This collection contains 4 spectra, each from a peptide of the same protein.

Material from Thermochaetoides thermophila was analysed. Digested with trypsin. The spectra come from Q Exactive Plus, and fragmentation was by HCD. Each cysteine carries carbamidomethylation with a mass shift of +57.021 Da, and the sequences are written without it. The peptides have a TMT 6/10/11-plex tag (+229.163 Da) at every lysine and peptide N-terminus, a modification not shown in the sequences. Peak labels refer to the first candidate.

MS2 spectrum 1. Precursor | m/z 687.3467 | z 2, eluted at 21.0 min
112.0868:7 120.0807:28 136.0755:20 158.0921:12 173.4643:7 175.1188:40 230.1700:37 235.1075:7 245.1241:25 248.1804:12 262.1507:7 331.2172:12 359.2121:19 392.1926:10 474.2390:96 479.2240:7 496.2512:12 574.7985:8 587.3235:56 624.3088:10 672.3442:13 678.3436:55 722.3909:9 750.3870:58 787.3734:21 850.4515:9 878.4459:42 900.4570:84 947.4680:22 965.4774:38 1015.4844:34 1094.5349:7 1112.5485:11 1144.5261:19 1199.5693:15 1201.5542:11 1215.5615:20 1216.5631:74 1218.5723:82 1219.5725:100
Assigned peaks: [(175.12, "y1"), (262.15, "y2"), (496.25, "y4"), (624.31, "y5"), (787.37, "y6"), (900.46, "y7"), (1015.48, "y8"), (359.21, "b1"), (474.24, "b2"), (587.32, "b3"), (750.39, "b4"), (878.45, "b5"), (965.48, "b6"), (1112.55, "b7"), (1199.57, "b8"), (158.09, "y1-NH3"), (245.12, "y2-NH3"), (392.19, "y3-NH3"), (479.22, "y4-NH3"), (947.47, "b6-H2O"), (1094.53, "b7-H2O"), (331.22, "a1"), (722.39, "a4"), (850.45, "a5"), (678.34, "precursor-H2O 2+"), (235.11, "internal-SF"), (112.09, "Imm-R-NH3"), (120.08, "Imm-F"), (136.08, "Imm-Y"), (230.17, "tag ion")]
Leading candidate: EDLYQSFSR
ID confidence: very strong, 99%

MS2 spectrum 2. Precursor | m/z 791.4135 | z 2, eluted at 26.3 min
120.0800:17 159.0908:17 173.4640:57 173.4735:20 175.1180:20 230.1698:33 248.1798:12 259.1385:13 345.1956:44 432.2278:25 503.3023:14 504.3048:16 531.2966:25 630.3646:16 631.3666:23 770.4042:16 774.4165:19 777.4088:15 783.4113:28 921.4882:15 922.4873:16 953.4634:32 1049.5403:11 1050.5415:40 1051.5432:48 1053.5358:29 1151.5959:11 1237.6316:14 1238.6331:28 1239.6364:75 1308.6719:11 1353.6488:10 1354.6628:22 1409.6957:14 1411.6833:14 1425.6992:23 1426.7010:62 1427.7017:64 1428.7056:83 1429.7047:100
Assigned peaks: [(175.12, "y1"), (1237.63, "y11"), (345.20, "b1"), (432.23, "b2"), (531.30, "b3"), (630.36, "b4"), (774.42, "b6"), (921.49, "b7"), (1049.54, "b8"), (259.14, "y2-NH3"), (503.30, "a3"), (120.08, "Imm-F"), (159.09, "Imm-W"), (230.17, "tag ion"), (922.49, "b7 isotope")]
Leading candidate: DSVVSGFQWATR
ID confidence: very strong, 99%

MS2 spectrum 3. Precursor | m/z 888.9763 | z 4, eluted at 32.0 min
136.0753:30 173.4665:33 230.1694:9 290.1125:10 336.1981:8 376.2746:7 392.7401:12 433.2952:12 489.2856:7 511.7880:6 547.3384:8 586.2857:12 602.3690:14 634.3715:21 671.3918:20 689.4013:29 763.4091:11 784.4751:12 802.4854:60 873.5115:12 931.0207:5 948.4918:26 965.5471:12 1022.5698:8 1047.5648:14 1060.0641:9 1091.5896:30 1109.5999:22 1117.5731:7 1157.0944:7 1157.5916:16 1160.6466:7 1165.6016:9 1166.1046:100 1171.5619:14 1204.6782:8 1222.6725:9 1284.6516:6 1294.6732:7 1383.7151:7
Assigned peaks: [(376.27, "y1"), (433.30, "y2"), (547.34, "y3"), (634.37, "y4"), (763.41, "y5"), (948.49, "y7"), (1047.56, "y8"), (1160.65, "y9"), (873.51, "y12 2+"), (931.02, "y13 2+"), (1060.06, "y15 2+"), (1117.57, "y16 2+"), (1166.10, "y17 2+"), (1294.67, "y20 2+"), (489.29, "b3"), (602.37, "b4"), (689.40, "b5"), (802.49, "b6"), (965.55, "b7"), (1022.57, "b8"), (1109.60, "b9"), (1157.09, "y17-H2O 2+"), (1157.59, "y17-NH3 2+"), (671.39, "b5-H2O"), (784.48, "b6-H2O"), (1091.59, "b9-H2O"), (1204.68, "b10-H2O"), (136.08, "Imm-Y"), (230.17, "tag ion")]
Leading candidate: STAISLYGSLPDEEDLKDIVGQESNGK
ID confidence: very strong, 99%

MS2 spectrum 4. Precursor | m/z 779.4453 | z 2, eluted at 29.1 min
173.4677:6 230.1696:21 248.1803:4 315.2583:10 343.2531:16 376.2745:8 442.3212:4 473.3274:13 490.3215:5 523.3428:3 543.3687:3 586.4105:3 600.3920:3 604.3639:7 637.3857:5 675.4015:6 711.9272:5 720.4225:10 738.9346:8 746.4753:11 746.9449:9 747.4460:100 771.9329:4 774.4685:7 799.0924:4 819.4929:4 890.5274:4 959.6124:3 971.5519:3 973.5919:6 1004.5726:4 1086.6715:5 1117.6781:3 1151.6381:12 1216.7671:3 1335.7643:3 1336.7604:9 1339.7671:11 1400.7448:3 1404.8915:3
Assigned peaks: [(376.27, "y1"), (523.34, "y2"), (637.39, "y3"), (343.25, "b1"), (490.32, "b2"), (604.36, "b3"), (675.40, "b4"), (774.47, "b5"), (720.42, "y4-CH4SO"), (819.49, "y5-CH4SO"), (890.53, "y6-CH4SO"), (1004.57, "y7-CH4SO"), (1151.64, "y8-CH4SO"), (971.55, "b7-CH4SO"), (315.26, "a1"), (746.48, "a5"), (747.45, "precursor-CH4SO 2+"), (230.17, "tag ion")]
Leading candidate: IFNAVM[Oxidation]NFK
ID confidence: very strong, 99%
Probably co-isolated: IVTGPLYLPK, 2+, precursor 780.00. Ions: b2 442.32, y2 473.33, b3 543.37, y3 586.41, b4 600.39, y6 959.61, b7 973.59, b8 1086.67, y8 1117.68

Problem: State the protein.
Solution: Elongation factor 2 (CTHT_0033570, G0S5T7, Chaetomium thermophilum).

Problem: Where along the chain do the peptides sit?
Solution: STAISLYGSLPDEEDLKDIVGQESNGK (72-98), EDLYQSFSR (174-182), IFNAVMNFK (286-294), DSVVSGFQWATR (663-674).

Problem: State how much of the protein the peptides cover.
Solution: Coverage: 57 of 845 residues, 7%.